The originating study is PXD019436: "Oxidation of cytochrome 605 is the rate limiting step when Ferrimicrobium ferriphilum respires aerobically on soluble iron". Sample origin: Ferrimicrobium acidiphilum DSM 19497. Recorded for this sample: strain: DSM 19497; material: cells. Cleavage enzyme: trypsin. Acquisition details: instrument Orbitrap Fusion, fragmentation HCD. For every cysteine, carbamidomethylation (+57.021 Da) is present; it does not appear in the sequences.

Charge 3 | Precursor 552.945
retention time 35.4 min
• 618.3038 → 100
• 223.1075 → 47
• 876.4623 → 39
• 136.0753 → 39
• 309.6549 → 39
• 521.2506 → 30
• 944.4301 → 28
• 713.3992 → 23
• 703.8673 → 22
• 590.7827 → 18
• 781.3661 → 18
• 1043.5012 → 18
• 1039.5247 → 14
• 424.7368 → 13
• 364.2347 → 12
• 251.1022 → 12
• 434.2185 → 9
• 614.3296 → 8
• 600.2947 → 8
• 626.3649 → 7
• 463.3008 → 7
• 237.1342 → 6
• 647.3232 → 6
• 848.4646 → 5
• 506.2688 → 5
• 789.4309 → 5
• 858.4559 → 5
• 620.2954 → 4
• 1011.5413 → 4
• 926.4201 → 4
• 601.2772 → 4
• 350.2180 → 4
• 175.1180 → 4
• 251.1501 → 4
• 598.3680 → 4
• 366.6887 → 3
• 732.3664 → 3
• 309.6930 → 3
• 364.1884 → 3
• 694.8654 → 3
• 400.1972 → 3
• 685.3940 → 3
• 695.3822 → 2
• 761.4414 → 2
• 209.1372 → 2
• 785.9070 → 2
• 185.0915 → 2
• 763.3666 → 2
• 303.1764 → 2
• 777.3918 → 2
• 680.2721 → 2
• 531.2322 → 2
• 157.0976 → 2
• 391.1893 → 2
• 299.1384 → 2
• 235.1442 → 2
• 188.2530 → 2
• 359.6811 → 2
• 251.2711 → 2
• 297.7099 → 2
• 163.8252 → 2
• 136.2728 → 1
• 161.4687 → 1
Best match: SYLLHVYYPSMQR - confident
Modified residues: none; Theoretical neutral mass: 1655.8130 Da; Intensity explained: 87%; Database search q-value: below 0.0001; Protein: Alpha/beta hydrolase family protein (FEAC_21100, A0A0D8FS68); Protein positions: 98-110; Taxon: Ferrimicrobium acidiphilum; Observed mass: 1655.813 Da; Order not shown by the fragments: S1-Y2
Fragment assignments:
  136.0753 imm. Y
  157.0976 internal PS-28
  175.1180 y1
  185.0915 internal PS
  223.1075 a2
  237.1342 internal HV
  251.1022 b2
  251.1501 internal LH
  303.1764 y2
  309.6549 y5^2+
  350.2180 internal LHV
  364.1884 b3
  364.2347 internal LLH
  391.1893 y6^2+
  400.1972 internal HVY
  434.2185 y3
  463.3008 internal LLHV
  521.2506 y4
  590.7827 y9^2+
  600.2947 y5-18
  601.2772 y5-17
  614.3296 b5
  618.3038 y5
  647.3232 y10^2+
  694.8654 y11-18^2+
  695.3822 b6-18
  703.8673 y11^2+
  713.3992 b6
  781.3661 y6
  848.4646 a7
  858.4559 b7-18
  876.4623 b7
  926.4201 y7-18
  944.4301 y7
  1039.5247 b8
  1043.5012 y8